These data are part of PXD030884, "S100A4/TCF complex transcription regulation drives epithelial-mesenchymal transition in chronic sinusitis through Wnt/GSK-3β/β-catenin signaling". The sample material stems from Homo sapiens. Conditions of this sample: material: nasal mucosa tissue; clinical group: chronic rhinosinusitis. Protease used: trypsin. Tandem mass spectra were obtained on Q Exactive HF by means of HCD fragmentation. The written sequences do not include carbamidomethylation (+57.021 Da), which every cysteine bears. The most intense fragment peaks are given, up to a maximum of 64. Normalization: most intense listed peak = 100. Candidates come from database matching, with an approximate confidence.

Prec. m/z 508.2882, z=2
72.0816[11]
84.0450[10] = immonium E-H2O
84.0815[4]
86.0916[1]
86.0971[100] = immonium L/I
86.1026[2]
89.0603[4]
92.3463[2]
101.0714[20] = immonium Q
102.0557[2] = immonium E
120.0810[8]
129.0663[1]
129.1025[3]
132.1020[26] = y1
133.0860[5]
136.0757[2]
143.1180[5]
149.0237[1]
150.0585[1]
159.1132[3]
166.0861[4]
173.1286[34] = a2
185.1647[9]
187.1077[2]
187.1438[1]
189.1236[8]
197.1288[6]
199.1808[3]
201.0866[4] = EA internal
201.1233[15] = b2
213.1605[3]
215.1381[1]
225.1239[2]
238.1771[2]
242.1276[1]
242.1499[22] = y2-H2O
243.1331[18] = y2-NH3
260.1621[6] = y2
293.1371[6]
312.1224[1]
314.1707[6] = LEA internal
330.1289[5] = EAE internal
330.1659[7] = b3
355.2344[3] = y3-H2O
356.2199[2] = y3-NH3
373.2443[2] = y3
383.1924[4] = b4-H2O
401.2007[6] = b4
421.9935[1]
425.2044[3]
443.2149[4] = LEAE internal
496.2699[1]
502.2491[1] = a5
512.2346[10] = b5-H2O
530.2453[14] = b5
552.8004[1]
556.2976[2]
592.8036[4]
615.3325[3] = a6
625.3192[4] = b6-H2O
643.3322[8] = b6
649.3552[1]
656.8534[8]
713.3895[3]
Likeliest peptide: SLEAEILQL
Conf.: 0.99
Modified residues: none | Theoretical neutral mass: 1014.5597 Da | Error: +2.1 ppm | Intensity explained: 73% | Bonds covered: 7 of 8 | Protein: Myosin-10 (MYH10, P35580) | Position in protein: 1684-1692 | Neutral mass: 1014.562 Da | Specificity: one end was not made by the enzyme | Order not shown by the fragments: S1-L2